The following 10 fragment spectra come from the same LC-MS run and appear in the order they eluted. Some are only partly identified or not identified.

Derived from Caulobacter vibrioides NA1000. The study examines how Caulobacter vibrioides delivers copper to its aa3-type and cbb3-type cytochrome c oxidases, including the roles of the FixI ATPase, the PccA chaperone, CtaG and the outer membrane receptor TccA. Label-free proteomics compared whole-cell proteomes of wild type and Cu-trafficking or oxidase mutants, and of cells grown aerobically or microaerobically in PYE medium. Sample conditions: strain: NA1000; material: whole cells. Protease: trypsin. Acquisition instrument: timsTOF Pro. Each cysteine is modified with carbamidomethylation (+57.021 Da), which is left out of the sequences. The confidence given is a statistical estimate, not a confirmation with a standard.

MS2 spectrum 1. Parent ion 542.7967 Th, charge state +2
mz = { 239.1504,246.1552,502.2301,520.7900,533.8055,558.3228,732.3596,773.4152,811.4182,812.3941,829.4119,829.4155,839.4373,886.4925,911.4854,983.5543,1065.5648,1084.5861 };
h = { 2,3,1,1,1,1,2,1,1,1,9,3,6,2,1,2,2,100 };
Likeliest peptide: VRPGQTAEAR
Match probability: 0.90
Modifications: none
Source protein: Alkaline phosphatase (CCNA_02545, A0A0H3CCE1)
Peptide ends: one end was not made by the enzyme
Residues the ladder does not order: V1-R2, G4-E8, A9-R10
Interpreted peaks: b2-17 = 239.1504, y2 = 246.1552, y7 = 732.3596, y8-18 = 811.4182, y8-17 = 812.3941, y8 = 829.4155, b8 = 839.4373, prec = 1084.5861

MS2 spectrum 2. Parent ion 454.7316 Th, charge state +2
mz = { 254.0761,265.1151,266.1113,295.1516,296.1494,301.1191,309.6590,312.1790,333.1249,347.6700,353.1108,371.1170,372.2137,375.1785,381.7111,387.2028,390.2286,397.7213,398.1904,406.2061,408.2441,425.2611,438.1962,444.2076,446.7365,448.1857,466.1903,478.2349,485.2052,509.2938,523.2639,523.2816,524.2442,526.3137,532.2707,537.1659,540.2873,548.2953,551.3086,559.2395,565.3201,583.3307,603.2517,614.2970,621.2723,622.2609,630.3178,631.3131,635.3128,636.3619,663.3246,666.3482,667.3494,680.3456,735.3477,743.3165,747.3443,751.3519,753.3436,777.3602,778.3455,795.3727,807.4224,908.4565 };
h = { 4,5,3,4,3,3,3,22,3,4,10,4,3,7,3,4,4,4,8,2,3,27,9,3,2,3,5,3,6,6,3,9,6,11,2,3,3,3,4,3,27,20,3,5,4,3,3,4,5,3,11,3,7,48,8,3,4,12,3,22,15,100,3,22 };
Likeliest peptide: LDD(-h2o)GTLHR
Match probability: 0.75
Other candidates: LDDGT(-h2o)LHR [0.10]
Source protein: Succinate dehydrogenase flavoprotein subunit (CCNA_03642, A0A0H3CCQ9)
Interpreted peaks (best match): y2-17 = 295.1516, y2 = 312.1790, internal-DD(-h2o)GT = 371.1170, y7^2 = 398.1904, y3 = 425.2611, b5-18 = 466.1903, y4 = 526.3137, y5-18 = 565.3201, y5 = 583.3307, y6-17 = 663.3246, y6 = 680.3456, y7-18 = 777.3602, y7-17 = 778.3455, y7 = 795.3727, prec = 908.4565

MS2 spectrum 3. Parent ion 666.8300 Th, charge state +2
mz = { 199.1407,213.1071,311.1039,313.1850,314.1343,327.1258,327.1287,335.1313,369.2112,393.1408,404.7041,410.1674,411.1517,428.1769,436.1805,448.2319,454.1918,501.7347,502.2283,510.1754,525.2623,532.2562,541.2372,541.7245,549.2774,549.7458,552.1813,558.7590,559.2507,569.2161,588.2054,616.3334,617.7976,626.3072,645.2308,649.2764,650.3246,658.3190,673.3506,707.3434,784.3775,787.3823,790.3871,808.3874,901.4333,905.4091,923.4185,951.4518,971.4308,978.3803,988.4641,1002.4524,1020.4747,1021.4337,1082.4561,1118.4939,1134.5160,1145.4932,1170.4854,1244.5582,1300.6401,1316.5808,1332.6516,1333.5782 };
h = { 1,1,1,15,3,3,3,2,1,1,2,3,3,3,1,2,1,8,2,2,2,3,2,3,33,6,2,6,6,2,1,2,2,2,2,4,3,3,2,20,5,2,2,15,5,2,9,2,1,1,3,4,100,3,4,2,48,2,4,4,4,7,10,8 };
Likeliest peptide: VVNPDTGTPYNR
Match probability: 0.99
Modifications: none
Source protein: Glutamine synthetase (glnA, A0A0H3C9D7)
Peptide ends: one end was not made by the enzyme
Residues the ladder does not order: P9-R12
Interpreted peaks: b2 = 199.1407, b3 = 313.1850, internal-PDT = 314.1343, internal-NPD = 327.1287, y7^2 = 404.7041, internal-NPDT = 428.1769, y9-18^2 = 501.7347, y9-17^2 = 502.2283, b5 = 525.2623, y4-17 = 532.2562, y4 = 549.2774, y10-18^2 = 558.7590, y10-17^2 = 559.2507, b6 = 626.3072, y5 = 650.3246, prec-17^2 = 658.3190, y6 = 707.3434, b8 = 784.3775, y7-18 = 790.3871, y7 = 808.3874, y8-18 = 905.4091, y8 = 923.4185, y9-18 = 1002.4524, y9 = 1020.4747, y10 = 1134.5160, prec = 1332.6516

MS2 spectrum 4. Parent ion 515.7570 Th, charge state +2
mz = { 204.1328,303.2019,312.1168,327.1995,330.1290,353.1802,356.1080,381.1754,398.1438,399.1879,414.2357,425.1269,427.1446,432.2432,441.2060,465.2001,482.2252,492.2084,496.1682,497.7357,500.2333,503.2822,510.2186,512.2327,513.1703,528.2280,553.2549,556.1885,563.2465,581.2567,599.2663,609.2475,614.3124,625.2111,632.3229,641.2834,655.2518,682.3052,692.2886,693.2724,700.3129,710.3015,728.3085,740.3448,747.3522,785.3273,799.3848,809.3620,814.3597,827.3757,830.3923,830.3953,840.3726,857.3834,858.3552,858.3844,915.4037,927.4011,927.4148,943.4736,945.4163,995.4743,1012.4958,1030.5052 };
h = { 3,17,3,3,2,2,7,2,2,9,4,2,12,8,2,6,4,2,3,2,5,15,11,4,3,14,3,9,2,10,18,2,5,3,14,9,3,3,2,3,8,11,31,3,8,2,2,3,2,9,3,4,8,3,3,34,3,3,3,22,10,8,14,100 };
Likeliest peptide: SIT(-h2o)DEAEVGK
Match probability: 0.70
Other candidates: S(-h2o)ITDEAEVGK [0.15]
Source protein: Polyribonucleotide nucleotidyltransferase (pnp, B8GWZ0)
Interpreted peaks (best match): y2 = 204.1328, y3 = 303.2019, internal-EAE-18 = 312.1168, internal-EAE = 330.1290, b4-18 = 381.1754, b4 = 399.1879, y4-18 = 414.2357, y4 = 432.2432, a5 = 500.2333, y5 = 503.2822, b5-18 = 510.2186, b5 = 528.2280, b6-18 = 581.2567, b6 = 599.2663, y6-18 = 614.3124, y6 = 632.3229, a7 = 700.3129, b7-18 = 710.3015, b7 = 728.3085, y7 = 747.3522, a8 = 799.3848, b8-18 = 809.3620, b8 = 827.3757, y8 = 830.3923, y9 = 943.4736, prec = 1030.5052

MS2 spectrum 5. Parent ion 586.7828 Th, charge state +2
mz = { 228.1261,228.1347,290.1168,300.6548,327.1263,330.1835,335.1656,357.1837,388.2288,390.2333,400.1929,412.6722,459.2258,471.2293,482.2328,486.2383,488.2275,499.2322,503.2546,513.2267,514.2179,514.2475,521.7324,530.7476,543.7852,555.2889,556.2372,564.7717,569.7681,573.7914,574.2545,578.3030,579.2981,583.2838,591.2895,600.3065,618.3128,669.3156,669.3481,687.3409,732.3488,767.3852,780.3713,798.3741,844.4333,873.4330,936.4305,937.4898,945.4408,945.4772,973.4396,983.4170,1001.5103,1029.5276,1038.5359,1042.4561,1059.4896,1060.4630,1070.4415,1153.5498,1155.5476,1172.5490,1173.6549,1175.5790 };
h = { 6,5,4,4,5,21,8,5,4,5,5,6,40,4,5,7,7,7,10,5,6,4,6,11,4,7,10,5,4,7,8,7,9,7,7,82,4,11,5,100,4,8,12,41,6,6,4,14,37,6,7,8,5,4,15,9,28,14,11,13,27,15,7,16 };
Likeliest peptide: INFE(-h2o)SPDNVR
Match probability: 0.90
Modifications: dehydration on E4
Source protein: Transcription termination factor Rho (rho, A0A0H3CG88)
Residues the ladder does not order: N8-R10
Interpreted peaks: b2 = 228.1347, y5^2 = 300.6548, y6-18^2 = 335.1656, y3 = 388.2288, b4 = 486.2383, y4 = 503.2546, y9-17^2 = 521.7324, b5-17 = 556.2372, y5-17 = 583.2838, y5 = 600.3065, y6 = 687.3409, y7-18 = 780.3713, y7 = 798.3741, y8 = 945.4408, y9-17 = 1042.4561, y9 = 1059.4896

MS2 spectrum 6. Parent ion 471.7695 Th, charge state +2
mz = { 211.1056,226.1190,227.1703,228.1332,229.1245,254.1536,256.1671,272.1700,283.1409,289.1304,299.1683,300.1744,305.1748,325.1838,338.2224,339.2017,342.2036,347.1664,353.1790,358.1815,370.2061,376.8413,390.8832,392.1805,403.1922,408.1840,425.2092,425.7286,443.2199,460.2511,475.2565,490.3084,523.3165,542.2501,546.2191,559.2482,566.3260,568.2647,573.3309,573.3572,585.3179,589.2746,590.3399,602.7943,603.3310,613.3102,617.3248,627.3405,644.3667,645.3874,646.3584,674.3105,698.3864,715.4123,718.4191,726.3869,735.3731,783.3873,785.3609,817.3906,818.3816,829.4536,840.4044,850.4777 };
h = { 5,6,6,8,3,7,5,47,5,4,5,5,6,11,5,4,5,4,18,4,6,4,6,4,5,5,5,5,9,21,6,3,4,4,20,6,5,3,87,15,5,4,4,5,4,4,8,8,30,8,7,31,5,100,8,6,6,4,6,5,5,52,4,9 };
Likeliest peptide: LNAALLDGR
Match probability: 0.99
Modifications: none
Source protein: Vitamin B12 receptor (CCNA_01826, A0A0H3C7I0)
Peptide ends: one end was not made by the enzyme
Residues the ladder does not order: D7-R9
Interpreted peaks: b2-17 = 211.1056, b2 = 228.1332, b3 = 299.1683, internal-LLD = 342.2036, y3 = 347.1664, b4-17 = 353.1790, b4 = 370.2061, y4-17 = 443.2199, y4 = 460.2511, y5 = 573.3309, y6-17 = 627.3405, y6 = 644.3667, y7-17 = 698.3864, y7 = 715.4123, y8 = 829.4536

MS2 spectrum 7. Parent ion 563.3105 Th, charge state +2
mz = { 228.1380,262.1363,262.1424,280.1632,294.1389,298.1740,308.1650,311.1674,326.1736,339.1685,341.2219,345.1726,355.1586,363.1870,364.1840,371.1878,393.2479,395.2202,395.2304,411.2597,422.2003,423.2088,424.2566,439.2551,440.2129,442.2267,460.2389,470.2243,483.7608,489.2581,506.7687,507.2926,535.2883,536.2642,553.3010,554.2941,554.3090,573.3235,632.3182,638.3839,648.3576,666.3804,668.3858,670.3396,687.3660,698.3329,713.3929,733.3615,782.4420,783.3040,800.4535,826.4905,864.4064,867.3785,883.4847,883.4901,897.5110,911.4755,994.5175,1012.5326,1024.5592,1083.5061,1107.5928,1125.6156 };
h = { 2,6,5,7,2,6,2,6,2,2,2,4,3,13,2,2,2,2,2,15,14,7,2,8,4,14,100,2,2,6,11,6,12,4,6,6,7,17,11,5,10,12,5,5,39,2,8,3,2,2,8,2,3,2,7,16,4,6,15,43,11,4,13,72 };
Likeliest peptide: IET(-h2o)INIPTDK
Match probability: 0.90
Modifications: dehydration on T3
Source protein: Polyribonucleotide nucleotidyltransferase (pnp, B8GWZ0)
Residues the ladder does not order: D9-K10
Interpreted peaks: y2 = 262.1424, a3 = 298.1740, b3-18 = 308.1650, b3 = 326.1736, y3-18 = 345.1726, y3 = 363.1870, a4 = 411.2597, internal-T(-h2o)INI = 424.2566, b4 = 439.2551, internal-ET(-h2o)IN = 440.2129, y4-18 = 442.2267, y4 = 460.2389, y9^2 = 506.7687, b5-18 = 535.2883, b5-17 = 536.2642, b5 = 553.3010, prec-18^2 = 554.3090, y5 = 573.3235, a6 = 638.3839, b6 = 666.3804, y6-17 = 670.3396, y6 = 687.3660, y7-18 = 782.4420, y7 = 800.4535, y8 = 883.4901, y9-18 = 994.5175, y9 = 1012.5326, prec = 1125.6156

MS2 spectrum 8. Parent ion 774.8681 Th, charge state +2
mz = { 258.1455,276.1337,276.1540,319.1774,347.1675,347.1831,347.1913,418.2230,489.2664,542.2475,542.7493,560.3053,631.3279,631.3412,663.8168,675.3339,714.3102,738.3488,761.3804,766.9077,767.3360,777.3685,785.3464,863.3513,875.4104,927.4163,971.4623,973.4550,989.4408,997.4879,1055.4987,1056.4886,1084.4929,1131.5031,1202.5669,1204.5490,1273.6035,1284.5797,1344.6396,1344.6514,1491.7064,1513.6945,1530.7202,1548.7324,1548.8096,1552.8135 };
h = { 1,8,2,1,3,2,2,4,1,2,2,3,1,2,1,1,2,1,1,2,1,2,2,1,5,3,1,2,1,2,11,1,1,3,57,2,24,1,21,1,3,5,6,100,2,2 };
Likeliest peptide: GFAAFT(-h2o)PDEAAAAAEK
Match probability: 0.85
Modifications: dehydration on T6
Source protein: Succinate--CoA ligase [ADP-forming] subunit beta (sucC, B8GYZ1)
Residues the ladder does not order: T6-P7, D8-E9, E15-K16
Interpreted peaks: y2-18 = 258.1455, b3 = 276.1337, y2 = 276.1540, a4 = 319.1774, b4 = 347.1675, y3 = 347.1913, y4 = 418.2230, y5 = 489.2664, y6 = 560.3053, y7 = 631.3412, y14-18^2 = 663.8168, y9 = 875.4104, b10 = 989.4408, y11 = 1055.4987, b12 = 1131.5031, b14 = 1273.6035, y14 = 1344.6396, y15 = 1491.7064, prec = 1548.7324

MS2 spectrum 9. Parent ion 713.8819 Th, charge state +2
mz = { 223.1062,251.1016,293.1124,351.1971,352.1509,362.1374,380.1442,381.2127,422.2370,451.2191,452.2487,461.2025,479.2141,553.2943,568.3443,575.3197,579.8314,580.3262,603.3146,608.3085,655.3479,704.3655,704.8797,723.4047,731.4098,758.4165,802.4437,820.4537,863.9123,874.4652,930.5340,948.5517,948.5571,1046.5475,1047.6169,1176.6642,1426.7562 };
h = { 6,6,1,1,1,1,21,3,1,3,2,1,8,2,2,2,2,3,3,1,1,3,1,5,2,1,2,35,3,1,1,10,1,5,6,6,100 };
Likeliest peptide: SYEVKPGLTAYAK
Match probability: 0.99
Modifications: none
Source protein: TonB-dependent receptor (CCNA_02910, A0A0H3CBS1)
Peptide ends: one end was not made by the enzyme
Residues the ladder does not order: S1-Y2, G7-L8, Y11-K13
Interpreted peaks: a2 = 223.1062, b2 = 251.1016, internal-YE = 293.1124, a3 = 352.1509, b3-18 = 362.1374, b3 = 380.1442, y3 = 381.2127, a4 = 451.2191, y4 = 452.2487, b4-18 = 461.2025, b4 = 479.2141, y5 = 553.2943, y11-18^2 = 579.8314, y11-17^2 = 580.3262, internal-PGLTAY = 603.3146, b6 = 704.3655, prec-18^2 = 704.8797, y7 = 723.4047, y8-18 = 802.4437, y8 = 820.4537, b8 = 874.4652, y9-18 = 930.5340, y9 = 948.5517, b10 = 1046.5475, y10 = 1047.6169, y11 = 1176.6642, prec = 1426.7562

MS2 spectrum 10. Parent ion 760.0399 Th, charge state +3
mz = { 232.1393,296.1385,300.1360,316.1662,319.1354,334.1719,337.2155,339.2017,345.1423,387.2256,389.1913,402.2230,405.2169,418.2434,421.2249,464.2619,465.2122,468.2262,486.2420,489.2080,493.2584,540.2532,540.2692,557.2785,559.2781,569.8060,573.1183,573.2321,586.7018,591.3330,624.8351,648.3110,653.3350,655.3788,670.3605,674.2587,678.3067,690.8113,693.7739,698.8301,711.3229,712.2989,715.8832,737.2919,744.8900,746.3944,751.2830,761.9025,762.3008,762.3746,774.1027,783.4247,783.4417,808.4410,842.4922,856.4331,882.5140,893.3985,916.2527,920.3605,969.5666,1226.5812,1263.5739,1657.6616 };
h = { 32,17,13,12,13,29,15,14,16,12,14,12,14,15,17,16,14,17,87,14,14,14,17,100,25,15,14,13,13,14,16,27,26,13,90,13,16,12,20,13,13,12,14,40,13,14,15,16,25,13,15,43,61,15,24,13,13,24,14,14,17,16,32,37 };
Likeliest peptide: IGYASADQSWTESVLLAGQS(-h2o)GR
Match probability: 0.85
Modifications: dehydration on S20
Source protein: TonB-dependent outer membrane channel HutA (hutA, A0A0H3CA06)
Residues the ladder does not order: I1-Y3, S5-D7, Q8-S9, W10-S13, G18-S20, G21-R22
Interpreted peaks: y2 = 232.1393, b3-18 = 316.1662, b3 = 334.1719, internal-ASAD = 345.1423, b4 = 405.2169, y5-18 = 468.2262, y5 = 486.2420, y6-17 = 540.2532, y6 = 557.2785, y7-17 = 653.3350, y7 = 670.3605, b7 = 678.3067, y8 = 783.4417, y9 = 882.5140, b9 = 893.3985